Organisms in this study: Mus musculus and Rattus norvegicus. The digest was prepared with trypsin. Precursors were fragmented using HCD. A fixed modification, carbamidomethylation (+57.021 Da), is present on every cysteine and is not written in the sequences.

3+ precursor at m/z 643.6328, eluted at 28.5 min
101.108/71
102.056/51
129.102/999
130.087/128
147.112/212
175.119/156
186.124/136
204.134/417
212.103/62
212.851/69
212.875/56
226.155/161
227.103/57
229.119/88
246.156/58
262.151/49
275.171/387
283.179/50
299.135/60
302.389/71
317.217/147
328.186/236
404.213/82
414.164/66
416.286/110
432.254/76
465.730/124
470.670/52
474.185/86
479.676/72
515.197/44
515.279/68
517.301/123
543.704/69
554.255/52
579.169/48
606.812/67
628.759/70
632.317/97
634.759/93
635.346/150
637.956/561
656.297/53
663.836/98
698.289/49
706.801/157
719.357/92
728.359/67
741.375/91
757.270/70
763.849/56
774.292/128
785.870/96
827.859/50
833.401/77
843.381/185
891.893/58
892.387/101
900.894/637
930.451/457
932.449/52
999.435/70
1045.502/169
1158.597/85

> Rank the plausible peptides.
KDDDENGPKPNSDLEAGK
Confidence: confident

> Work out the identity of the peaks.
147.112 y1+ | 204.134 y2+ | 275.171 y3+ | 404.213 y4+ | 517.301 y5+ | 632.317 y6+ | 719.357 y7+ | 833.401 y8+ | 930.451 y9+ | 465.730 y9++ | 606.812 y12++ | 663.836 y13++ | 728.359 y14++ | 785.870 y15++ | 843.381 y16++ | 900.894 y17++ | 474.185 b4+ | 774.292 b7+ | 999.435 b9+ | 706.801 b13++ | 827.859 b15++ | 891.893 b17++ | 129.102 y1-H2O+ | 130.087 y1-NH3+ | 186.124 y2-H2O+ | 892.387 y17-NH3++ | 227.103 b2-NH3+ | 757.270 b7-NH3+ | 698.289 b13-NH3++ | 101.108 a1+ | 637.956 parent-NH3+++ | 212.103 internal PN | 226.155 internal PK | 229.119 internal DL | 283.179 internal GPK | 299.135 internal PNS | 414.164 internal PNSD | 656.297 internal PNSDLE | 102.056 imm. E

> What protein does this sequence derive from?
Sodium channel protein type 1 subunit alpha (Scn1a, A2APX8, Mus musculus), residues 42 to 59; it is shared, with other genes numbering 2.

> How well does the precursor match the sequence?
Against the calculated m/z of 643.6326, the error is +0.3 ppm.

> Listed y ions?
y1, y2, y3, y4, y5, y6, y7, y8, y9, y12, y13, y14, y15, y16 and y17.